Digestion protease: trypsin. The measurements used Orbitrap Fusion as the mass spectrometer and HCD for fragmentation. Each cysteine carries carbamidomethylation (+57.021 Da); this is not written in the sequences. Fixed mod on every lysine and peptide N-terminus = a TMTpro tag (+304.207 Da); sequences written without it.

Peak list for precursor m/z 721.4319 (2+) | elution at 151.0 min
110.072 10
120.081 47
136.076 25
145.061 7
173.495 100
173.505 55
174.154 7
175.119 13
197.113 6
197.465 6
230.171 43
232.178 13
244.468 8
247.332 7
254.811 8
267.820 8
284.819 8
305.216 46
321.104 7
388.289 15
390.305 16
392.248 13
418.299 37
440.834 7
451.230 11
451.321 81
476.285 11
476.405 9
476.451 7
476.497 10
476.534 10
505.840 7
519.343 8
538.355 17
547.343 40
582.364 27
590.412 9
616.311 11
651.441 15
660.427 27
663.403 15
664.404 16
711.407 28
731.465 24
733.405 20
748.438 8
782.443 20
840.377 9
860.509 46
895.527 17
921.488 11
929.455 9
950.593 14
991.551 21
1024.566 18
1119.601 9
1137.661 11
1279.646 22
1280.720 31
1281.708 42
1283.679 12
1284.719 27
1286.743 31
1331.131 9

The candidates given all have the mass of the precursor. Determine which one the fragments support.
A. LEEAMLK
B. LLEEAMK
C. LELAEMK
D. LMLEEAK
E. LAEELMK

C, peptide LELAEMK. Looking at matched b and y ions, we get 6 for A, 8 for B, 12 for C, 4 for D and 6 for E.

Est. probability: 99%
Matched peaks:
mz,ion
451.321,y1+
860.509,b5+
305.216,cleaved tag
547.343,b2+
418.299,b1+
711.407,y3+
582.364,y2+
660.427,b3+
731.465,b4+
991.551,b6+
782.443,y4+
1024.566,y6+
895.527,y5+
390.305,a1+
519.343,a2+